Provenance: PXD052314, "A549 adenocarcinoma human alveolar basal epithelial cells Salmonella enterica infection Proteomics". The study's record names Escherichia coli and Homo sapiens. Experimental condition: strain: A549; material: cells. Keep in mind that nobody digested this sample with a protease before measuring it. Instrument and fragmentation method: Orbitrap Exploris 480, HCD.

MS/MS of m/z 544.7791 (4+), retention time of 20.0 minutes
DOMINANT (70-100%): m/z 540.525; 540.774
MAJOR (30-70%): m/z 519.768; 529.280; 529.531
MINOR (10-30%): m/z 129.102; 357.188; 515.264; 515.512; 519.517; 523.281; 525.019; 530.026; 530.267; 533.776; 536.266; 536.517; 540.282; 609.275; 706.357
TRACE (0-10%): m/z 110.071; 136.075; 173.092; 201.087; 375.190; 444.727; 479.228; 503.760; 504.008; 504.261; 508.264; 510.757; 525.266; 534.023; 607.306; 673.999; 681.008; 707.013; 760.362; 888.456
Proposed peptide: RAEHDRMARQWTKRYAT
P(correct): 90%
Modifications: none | Formula: C92H146N34O26S | Calculated mass: 2175.0868 Da | Error: +0.2 ppm | Intensity explained: 45% | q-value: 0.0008 | Observed mass: 2175.087 Da | Stretches of unproven order: A2-E3, H4-D5, M7-R9, Q10-T17
Assigned peaks:
706.357 → y11 2+
523.281 → y12 3+
607.306 → y14 3+
673.999 → y16 3+
357.188 → b3
609.275 → b5
375.190 → b9 3+
173.092 → y2-H2O
540.282 → prec-H2O 4+
540.525 → prec-NH3 4+
110.071 → immonium H
136.075 → immonium Y
540.774 → prec-NH3 4+ isotope